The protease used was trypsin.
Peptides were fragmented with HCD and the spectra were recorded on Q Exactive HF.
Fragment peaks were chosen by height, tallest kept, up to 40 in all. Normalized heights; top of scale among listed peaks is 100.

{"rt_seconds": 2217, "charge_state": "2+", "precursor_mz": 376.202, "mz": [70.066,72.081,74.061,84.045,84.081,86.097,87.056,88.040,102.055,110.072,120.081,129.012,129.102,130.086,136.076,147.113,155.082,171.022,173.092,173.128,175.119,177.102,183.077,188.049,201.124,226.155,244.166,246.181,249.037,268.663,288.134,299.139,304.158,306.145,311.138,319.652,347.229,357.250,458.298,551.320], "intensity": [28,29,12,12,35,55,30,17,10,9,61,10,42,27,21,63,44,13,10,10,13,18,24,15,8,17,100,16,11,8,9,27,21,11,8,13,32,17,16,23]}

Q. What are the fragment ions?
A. 147.113 y1 +K, 246.181 y2 +V, 347.229 y3 +T, 551.320 y5 +GF, 129.102 y1-H2O, 130.086 y1-NH3, 183.077 b2-H2O, 102.055 a1, 173.092 a2, 288.134 internal GFT-H2O, 306.145 internal GFT, 72.081 Imm-V, 74.061 Imm-T, 84.045 Imm-E-H2O, 84.081 Imm-K-NH3, 120.081 Imm-F

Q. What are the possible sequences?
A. EAGFTVK
Estimated probability: 0.99

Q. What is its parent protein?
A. ACT domain-containing protein (PBR_0930, D8DVD0), residues 61 to 67.

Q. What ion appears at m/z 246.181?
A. You are looking at y2 at m/z 246.181, which corresponds to the last 2 residues (VK), charge 1+.

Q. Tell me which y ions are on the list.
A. y1, y2, y3 and y5.

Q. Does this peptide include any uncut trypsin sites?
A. None present.